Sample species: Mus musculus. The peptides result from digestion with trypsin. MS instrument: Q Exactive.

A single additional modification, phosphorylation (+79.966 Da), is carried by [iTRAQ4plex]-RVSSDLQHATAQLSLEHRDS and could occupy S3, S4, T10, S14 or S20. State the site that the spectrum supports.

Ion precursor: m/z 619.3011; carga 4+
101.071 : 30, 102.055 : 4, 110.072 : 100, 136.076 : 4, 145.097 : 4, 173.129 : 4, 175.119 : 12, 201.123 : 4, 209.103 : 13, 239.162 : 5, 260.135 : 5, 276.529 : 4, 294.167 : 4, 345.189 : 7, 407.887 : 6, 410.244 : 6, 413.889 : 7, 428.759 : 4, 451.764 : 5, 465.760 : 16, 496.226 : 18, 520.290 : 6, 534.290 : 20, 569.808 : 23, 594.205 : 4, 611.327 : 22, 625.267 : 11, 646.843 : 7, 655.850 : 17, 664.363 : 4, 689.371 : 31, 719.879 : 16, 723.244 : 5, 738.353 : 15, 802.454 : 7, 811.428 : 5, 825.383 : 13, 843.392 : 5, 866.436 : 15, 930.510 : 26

Site assignment: S20 ([iTRAQ4plex]-RVSSDLQHATAQLSLEHRDS[Phospho]). Checked against y_4 at 594.205 and y_5 at 723.244: S20 fits, no fit for S14. Placement on S20 fits b_10^3 at 413.889, b_11^2 at 655.850 and b_12^2 at 719.879; placement on T10 does not. The modification must be on S20, not on S4, to fit b_9^2 at 569.808, b_5 at 689.371 and b_7 at 930.510.

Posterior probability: 99%
Ion assignments:
imm. H 110.072
b_5 689.371
imm. Q 101.071
b_7 930.510
b_9^2 569.808
b_10-H2O^2 611.327
b_8^2 534.290
y_4-H3PO4 496.226
b_11^2 655.850
b_7^2 465.760
b_12^2 719.879
y_6-H3PO4 738.353
y_7-H3PO4 825.383
int HA 209.103
y_5-H3PO4 625.267
b_10^3 413.889
b_6 802.454
b_5^2 345.189
b_11-H2O^2 646.843
y_5 723.244
b_14-NH3^2 811.428
int LS 201.123
int HR 294.167
y_4 594.205
imm. E 102.055
int LS-CO 173.129